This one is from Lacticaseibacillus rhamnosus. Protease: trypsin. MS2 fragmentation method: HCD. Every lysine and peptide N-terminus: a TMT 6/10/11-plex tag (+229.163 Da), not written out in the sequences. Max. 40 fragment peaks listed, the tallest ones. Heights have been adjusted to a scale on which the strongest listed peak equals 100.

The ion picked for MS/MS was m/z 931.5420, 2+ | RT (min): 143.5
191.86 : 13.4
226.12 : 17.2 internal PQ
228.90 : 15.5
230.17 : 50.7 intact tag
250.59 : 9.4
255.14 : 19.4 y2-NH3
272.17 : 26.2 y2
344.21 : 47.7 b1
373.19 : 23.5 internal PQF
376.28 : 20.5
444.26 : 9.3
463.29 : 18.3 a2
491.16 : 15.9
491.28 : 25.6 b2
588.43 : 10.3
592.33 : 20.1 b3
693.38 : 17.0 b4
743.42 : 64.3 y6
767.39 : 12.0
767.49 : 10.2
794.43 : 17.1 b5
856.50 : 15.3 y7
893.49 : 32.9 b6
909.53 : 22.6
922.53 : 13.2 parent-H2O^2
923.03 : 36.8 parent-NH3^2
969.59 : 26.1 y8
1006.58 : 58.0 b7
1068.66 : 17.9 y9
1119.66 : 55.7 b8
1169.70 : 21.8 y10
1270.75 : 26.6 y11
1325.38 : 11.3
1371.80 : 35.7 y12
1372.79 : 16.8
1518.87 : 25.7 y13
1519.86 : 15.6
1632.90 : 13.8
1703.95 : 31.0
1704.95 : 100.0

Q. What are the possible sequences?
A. NFTTTVLIPQFVPR (prob. 99%)

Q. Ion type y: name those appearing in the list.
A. y2, y6, y7, y8, y9, y10, y11, y12 and y13.

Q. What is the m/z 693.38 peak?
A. It is b4 at m/z 693.38: the first 4 residues (NFTT), charge 1+.

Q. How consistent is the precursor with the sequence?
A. Theory gives m/z 931.5405; the error is then +1.6 ppm.